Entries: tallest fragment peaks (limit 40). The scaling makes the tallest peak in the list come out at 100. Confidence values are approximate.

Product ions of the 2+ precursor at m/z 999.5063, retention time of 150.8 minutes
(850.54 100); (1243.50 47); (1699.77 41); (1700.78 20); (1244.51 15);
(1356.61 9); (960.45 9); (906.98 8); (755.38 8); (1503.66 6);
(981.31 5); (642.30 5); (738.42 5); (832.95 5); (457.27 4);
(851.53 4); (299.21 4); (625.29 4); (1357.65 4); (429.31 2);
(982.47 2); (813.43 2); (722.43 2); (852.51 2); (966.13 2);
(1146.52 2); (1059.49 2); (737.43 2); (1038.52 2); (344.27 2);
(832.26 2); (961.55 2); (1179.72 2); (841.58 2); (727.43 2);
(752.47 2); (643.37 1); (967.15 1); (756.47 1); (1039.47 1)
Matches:
#1 NAIPVFLPSVFC[Carbamidomethyl]DDYLK: 99%
Modified residues: carbamidomethylation on C12
Molecular formula: C94H140N20O26S
Error: +0.6 ppm
Share of listed intensity explained: 87%
Backbone bonds with an ion: 7 of 16
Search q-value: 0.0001
Neutral mass: 1996.998 Da
Order not fixed by the main ion series: N1-A2, P4-V5, P8-V10, C12-K17
Peaks accounted for: 299.21 [b3+] | 625.29 [b6-NH3+] | 642.30 [b6+] | 643.37 [b6+ iso1] | 737.43 [b7-H2O+] | 738.42 [b7-NH3+] | 755.38 [b7+] | 756.47 [b7+ iso1] | 813.43 [y6+] | 850.54 [y14++] | 906.98 [y15++] | 960.45 [y7+] | 961.55 [y7+ iso1] | 1038.52 [b10+] | 1039.47 [b10+ iso1] | 1243.50 [y10+] | 1244.51 [y10+ iso1] | 1356.61 [y11+] | 1357.65 [y11+ iso1] | 1503.66 [y12+] | 1699.77 [y14+] | 1700.78 [y14+ iso1]

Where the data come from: Taxon: Magallana gigas. Experimental condition: material: gill mitochondria; extract: phosphoprotein-enriched mitochondrial proteins. Digestion of the proteins employed trypsin. The method of fragmentation was CID. Fragment m/z values are accurate only to about 0.5.